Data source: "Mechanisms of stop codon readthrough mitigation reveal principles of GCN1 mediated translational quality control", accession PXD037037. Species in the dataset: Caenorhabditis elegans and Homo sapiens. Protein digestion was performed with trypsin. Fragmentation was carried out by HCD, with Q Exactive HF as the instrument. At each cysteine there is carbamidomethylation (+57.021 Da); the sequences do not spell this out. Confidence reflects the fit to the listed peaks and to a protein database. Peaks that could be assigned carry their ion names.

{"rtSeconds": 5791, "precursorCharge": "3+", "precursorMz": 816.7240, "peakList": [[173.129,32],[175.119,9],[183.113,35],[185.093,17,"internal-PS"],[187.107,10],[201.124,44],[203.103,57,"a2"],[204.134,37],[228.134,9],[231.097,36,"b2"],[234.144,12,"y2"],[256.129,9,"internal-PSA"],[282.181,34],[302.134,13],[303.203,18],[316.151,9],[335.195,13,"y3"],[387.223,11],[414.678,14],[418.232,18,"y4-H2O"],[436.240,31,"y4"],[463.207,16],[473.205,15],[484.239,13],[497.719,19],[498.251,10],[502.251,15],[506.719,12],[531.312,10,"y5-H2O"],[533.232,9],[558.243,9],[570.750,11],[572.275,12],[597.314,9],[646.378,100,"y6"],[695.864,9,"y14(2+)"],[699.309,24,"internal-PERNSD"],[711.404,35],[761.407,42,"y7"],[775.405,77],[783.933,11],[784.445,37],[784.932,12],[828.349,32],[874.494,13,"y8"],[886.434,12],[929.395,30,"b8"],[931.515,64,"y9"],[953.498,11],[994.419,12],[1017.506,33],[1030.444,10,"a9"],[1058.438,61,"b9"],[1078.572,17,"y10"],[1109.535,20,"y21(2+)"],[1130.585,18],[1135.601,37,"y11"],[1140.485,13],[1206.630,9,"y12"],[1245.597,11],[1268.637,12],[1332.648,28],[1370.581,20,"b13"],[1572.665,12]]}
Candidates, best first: {"TEPERNSDEPSAGFGIDPITTSK": "99%"}
Mods: none; Error: +2.0 ppm; Cleavages seen: 13 of 22; Source protein: ATP-dependent RNA helicase glh-4 (glh-4, O76743); Protein positions: 42-64; Organism: Caenorhabditis elegans
Probable second peptide in the scan: VTVSDINQPM(+15.99)LDVGK/2 at m/z 816.42, with 201.124 [b2], 204.134 [y2], 303.203 [y3], 387.223 [b4], 502.251 [b5], 775.405 [y7], 1017.506 [y9], 1130.585 [y10], 1332.648 [y12]